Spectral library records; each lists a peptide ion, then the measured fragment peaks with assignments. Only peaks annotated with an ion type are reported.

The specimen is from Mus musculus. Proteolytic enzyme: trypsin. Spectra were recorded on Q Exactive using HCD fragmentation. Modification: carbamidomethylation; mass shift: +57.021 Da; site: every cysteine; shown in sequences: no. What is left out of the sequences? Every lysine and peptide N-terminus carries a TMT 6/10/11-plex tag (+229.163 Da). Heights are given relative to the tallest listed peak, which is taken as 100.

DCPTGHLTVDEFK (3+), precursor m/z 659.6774
[102.0557, 3] E immonium
[110.0718, 100] H immonium
[120.0812, 4] F immonium
[133.0432, 3] C(cam) immonium
[167.0930, 18] GH-CO internal
[195.0879, 4] GH internal
[223.1552, 3] HL-CO internal
[230.1705, 52] cleaved tag
[251.1507, 6] HL internal
[345.1975, 11] b(1)
[376.2762, 28] y(1)
[449.2085, 28] b(6)++
[477.2323, 5] a(2)
[505.2288, 20] b(2)
[505.7493, 3] b(7)++
[523.3455, 17] y(2)
[547.2681, 11] b(8)-H2O++
[634.3763, 6] y(3)-H2O
[652.3881, 16] y(3)
[675.3331, 4] a(4)
[703.3290, 15] b(4)
[732.3552, 4] a(5)
[742.3400, 5] b(5)-H2O
[760.3503, 43] b(5)
[767.4141, 14] y(4)
[866.4813, 7] y(5)
[869.4157, 4] a(6)
[897.4083, 5] b(6)
[967.5293, 11] y(6)
Confidence: firm, 99%